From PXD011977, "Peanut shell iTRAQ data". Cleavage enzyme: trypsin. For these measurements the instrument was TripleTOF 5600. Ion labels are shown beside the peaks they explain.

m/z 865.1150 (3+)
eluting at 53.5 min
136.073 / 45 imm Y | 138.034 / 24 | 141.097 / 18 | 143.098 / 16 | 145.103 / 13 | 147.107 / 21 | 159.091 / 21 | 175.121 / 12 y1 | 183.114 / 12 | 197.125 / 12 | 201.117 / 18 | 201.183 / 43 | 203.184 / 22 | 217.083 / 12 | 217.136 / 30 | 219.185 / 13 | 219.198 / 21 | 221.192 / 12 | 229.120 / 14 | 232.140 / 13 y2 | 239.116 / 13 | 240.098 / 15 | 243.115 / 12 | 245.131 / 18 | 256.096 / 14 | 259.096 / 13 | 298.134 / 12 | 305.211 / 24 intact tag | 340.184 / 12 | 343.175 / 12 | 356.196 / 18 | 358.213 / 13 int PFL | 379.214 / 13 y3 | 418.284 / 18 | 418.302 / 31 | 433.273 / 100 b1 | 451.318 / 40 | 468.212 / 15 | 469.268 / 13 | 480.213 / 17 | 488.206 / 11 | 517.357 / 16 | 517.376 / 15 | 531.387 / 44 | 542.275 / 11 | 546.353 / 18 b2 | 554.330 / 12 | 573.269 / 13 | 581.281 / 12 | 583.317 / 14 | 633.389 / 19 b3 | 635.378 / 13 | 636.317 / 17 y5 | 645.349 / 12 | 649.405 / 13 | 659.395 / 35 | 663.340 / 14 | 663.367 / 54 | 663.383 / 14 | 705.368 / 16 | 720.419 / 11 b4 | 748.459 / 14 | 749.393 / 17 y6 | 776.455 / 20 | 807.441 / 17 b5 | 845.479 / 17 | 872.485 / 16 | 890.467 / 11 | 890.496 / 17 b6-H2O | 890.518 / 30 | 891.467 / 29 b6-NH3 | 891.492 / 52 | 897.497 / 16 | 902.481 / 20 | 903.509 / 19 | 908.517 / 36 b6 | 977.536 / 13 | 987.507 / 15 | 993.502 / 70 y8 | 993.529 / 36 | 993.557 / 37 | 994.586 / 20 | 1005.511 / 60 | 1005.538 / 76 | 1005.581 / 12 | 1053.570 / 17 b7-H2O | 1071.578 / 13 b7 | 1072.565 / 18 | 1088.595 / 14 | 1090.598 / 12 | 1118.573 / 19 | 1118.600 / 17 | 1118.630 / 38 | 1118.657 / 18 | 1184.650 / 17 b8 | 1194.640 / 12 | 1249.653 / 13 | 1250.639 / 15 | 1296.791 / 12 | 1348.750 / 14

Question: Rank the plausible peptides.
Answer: (+304.21)-QLSSSTYLSEAEPFLEQFGR
Certainty: high

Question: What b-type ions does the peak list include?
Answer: b1, b2, b3, b4, b5, b6, b7 and b8.

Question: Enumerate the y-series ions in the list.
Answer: y1, y2, y3, y5, y6 and y8.

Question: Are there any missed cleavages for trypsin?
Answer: There are none.